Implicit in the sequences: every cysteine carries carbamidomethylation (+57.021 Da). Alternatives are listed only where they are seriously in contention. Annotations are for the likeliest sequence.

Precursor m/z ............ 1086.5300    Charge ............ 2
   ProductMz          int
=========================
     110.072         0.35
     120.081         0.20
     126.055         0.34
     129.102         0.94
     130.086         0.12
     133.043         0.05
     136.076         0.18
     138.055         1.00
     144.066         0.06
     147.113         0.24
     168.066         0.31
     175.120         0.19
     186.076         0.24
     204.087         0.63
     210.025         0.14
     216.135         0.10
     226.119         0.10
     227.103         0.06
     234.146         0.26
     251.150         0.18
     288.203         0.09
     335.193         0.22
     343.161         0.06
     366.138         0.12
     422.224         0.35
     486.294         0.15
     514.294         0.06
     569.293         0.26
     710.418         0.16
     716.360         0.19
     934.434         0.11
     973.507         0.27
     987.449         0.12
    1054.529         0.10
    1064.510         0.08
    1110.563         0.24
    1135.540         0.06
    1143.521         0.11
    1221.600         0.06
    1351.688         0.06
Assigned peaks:
ion	m/z
y1 +K	147.113
y2 +S	234.146
y3 +T	335.193
y4 +S	422.224
y5 +F	569.293
y6 +F	716.360
y9 +GSL	973.507
y10 +H	1110.563
y12 +LQ	1351.688
b8	934.434
y1-H2O	129.102
y1-NH3	130.086
y2-H2O	216.135
y11-NH3	1221.600
precursor-CH4SO++	1054.529
imm H	110.072
imm F	120.081
ID: LKGEMM[Oxidation]DLQHGSLFFSTSK
Match confidence: 60%
Not ruled out: LKGEM[Oxidation]MDLQHGSLFFSTSK, probability 40%
Protein's organism: Homo sapiens

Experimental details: Source organism: Homo sapiens. Recorded for this sample: material: ejaculated spermatozoa. Proteins were proteolysed with trypsin. The spectra were recorded with HCD fragmentation.